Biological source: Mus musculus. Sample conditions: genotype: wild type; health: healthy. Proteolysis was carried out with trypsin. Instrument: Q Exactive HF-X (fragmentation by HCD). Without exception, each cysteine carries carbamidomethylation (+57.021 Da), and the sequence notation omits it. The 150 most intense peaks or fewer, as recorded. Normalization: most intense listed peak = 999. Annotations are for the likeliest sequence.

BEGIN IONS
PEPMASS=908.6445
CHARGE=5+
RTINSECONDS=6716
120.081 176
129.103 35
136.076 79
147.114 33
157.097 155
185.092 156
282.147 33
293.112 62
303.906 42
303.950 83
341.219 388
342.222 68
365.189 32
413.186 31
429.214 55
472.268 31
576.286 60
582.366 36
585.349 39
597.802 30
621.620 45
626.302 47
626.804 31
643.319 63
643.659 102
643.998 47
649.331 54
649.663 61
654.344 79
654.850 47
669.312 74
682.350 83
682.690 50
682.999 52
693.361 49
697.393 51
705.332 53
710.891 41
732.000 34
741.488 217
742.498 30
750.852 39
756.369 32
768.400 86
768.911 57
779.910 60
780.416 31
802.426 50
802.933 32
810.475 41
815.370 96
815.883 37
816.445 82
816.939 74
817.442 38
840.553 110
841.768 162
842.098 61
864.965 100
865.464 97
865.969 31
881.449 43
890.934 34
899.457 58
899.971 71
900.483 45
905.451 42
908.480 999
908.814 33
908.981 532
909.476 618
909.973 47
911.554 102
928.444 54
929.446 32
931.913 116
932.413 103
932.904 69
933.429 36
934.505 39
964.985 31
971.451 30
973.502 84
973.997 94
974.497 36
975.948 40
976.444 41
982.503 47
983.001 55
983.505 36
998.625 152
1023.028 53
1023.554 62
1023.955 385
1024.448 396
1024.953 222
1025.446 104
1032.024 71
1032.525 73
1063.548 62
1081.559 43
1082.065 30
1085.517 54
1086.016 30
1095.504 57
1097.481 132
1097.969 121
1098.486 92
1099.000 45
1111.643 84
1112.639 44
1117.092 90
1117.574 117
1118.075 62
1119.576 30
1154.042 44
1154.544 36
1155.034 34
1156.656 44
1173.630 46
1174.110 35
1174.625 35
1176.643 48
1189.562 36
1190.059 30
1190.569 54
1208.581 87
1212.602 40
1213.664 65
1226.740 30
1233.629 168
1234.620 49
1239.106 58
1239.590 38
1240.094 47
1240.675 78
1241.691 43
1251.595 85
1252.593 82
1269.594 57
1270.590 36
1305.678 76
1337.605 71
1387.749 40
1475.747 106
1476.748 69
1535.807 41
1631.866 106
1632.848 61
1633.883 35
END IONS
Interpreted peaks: imm(F) 120.081, imm(Y) 136.076, internal PSPM 413.186, b11^2 597.802, y15^3 621.620, y10-H2O^2 626.302, y10-H2O^2+i 626.804, b6-H2O 649.331, b12^2 654.344, b12^2+i 654.850, b13^2 710.891, y18^3 732.000, b14^2 768.400, b16^2 881.449, y15^2 931.913, y15^2+i 932.413, b18-H2O^2 973.502, b18-H2O^2+i 973.997, b18-H2O^2+2i 974.497, b18^2 982.503, b18^2+i 983.001, b18^2+2i 983.505, b19-H2O^2 1023.028, y17^2 1023.955, y17^2+i 1024.448, y17^2+2i 1024.953, y17^2+3i 1025.446, b19^2 1032.024, b19^2+i 1032.525, b20^2 1081.559, b20^2+i 1082.065, y18^2 1097.481, b21^2 1117.092, b10-H2O 1119.576, y19^2 1154.042, y19^2+i 1154.544, b22^2 1173.630, y20^2 1189.562, y20^2+i 1190.059, y20^2+2i 1190.569, y21^2 1239.106, y10-H2O 1251.595, y10-H2O+i 1252.593, y10 1269.594, y10+i 1270.590, b26^2 1387.749, b14 1535.807, b15 1632.848
Peptide: MKQHAAVLEEGILDPETTVVAIFPSPMMYAGPTEVQWHCR
Est. probability: 0.90
Formula: C202H312N52O59S4 | Calculated monoisotopic mass: 4538.1895 Da | Mass error: -0.7 ppm | Explained intensity: 30% | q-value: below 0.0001 | Measured neutral mass: 4538.186 Da
Likely co-fragmented peptide: SPPFFESLTLDLQPPK (2+), giving y1 147.114, b2 185.092, b3 282.147, y3 341.219, b4 429.214, b5 576.286, y5 582.366, y6 697.393, b6 705.332, y7 810.475, b8 905.451, y10 1111.643, b13 1475.747